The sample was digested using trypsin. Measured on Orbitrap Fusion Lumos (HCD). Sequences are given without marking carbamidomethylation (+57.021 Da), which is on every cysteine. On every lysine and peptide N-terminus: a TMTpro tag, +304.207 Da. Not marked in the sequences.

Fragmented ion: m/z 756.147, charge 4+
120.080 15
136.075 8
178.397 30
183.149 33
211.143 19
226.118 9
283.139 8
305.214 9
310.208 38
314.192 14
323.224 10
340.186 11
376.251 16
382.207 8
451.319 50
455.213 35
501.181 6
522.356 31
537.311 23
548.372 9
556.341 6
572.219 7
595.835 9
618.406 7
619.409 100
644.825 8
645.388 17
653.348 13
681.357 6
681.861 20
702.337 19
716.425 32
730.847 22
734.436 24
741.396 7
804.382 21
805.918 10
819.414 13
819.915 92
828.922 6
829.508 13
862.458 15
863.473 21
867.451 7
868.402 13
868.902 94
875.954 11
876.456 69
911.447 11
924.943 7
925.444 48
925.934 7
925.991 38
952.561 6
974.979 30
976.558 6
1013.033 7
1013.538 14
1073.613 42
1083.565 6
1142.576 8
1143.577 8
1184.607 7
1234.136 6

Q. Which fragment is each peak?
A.
ion	m/z
F immonium	120.080
int(PI-CO)	183.149
int(PI)	211.143
whole tag	305.214
y3++	310.208
int(PIE)	340.186
y1	451.319
int(PIED)	455.213
y2	522.356
y7++	537.311
b6-H3PO4++	595.835
y3	619.409
b6++	644.825
b7-H3PO4++	653.348
b8-H3PO4++	681.861
b7++	702.337
y4-H2O	716.425
b8++	730.847
y4	734.436
b9++	804.382
b10-H3PO4++	819.915
y5	863.473
b10++	868.902
b11-H3PO4++	876.456
b11++	925.444
b12-H3PO4++	925.991
b12++	974.979
y6	976.558
y7	1073.613

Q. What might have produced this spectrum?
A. GPKS[Phospho]DDDGFEIVPIEDPAK (confident)

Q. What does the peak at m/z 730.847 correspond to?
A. The peak at m/z 730.847 comes from b8++, that is, the first 8 residues (GPKSDDDG), charge 2+.

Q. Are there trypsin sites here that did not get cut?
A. 1, C-terminal to K3.

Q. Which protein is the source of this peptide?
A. pre-rRNA 2'-O-ribose RNA methyltransferase FTSJ3 (FTSJ3, Q8IY81), residues 641 to 659.

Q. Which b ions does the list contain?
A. b6, b7, b8, b9, b10, b11 and b12.